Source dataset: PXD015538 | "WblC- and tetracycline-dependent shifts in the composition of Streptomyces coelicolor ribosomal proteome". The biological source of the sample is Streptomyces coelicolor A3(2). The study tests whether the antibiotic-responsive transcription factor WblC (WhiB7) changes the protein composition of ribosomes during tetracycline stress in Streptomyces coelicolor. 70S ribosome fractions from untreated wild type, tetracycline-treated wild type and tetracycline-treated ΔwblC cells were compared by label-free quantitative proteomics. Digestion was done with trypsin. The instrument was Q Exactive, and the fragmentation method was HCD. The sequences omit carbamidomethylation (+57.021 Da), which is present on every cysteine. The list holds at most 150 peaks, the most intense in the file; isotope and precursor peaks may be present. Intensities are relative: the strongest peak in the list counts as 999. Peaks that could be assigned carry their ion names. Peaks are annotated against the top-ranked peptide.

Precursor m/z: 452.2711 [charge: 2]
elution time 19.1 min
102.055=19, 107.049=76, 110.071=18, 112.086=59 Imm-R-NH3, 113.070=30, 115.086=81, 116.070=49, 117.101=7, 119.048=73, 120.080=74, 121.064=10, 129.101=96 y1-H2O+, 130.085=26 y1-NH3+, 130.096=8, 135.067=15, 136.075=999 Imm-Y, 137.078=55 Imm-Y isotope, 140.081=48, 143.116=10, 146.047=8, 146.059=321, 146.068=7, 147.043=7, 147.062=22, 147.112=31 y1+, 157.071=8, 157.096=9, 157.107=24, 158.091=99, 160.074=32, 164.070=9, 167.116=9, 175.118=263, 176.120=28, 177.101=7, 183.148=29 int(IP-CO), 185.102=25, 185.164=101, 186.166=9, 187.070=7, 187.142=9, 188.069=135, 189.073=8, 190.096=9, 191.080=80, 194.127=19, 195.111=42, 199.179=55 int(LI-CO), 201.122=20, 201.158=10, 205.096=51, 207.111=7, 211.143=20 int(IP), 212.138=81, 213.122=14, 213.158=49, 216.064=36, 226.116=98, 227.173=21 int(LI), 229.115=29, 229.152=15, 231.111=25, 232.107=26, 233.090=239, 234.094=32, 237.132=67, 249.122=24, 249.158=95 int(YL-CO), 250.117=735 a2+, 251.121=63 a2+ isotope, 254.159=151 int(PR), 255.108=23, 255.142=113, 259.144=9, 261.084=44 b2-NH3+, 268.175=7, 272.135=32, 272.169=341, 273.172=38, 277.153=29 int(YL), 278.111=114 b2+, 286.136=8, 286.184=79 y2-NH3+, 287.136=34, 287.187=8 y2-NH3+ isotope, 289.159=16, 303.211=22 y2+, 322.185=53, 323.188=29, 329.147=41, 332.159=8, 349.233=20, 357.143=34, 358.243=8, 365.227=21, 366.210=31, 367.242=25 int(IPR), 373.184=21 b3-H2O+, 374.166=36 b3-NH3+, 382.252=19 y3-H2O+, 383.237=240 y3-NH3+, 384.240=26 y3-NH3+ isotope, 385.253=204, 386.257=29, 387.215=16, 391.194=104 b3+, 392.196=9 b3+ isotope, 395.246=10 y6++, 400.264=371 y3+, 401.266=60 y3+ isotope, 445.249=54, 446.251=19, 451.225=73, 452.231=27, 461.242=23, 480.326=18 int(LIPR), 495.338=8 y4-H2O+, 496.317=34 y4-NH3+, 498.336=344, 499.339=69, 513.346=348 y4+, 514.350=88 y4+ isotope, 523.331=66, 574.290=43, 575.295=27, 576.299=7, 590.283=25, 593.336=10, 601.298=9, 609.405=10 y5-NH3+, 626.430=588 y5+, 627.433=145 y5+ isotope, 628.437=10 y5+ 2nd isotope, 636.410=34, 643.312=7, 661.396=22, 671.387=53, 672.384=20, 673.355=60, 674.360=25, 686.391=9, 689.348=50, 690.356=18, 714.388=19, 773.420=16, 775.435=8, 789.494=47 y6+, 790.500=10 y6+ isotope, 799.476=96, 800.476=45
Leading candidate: NYLIPRK
Confidence in the match: 0.99
Modifications: none
Precursor mass error: -6.8 ppm
Bond coverage: 6 of 6
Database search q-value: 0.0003
Precursor neutral mass: 902.528 Da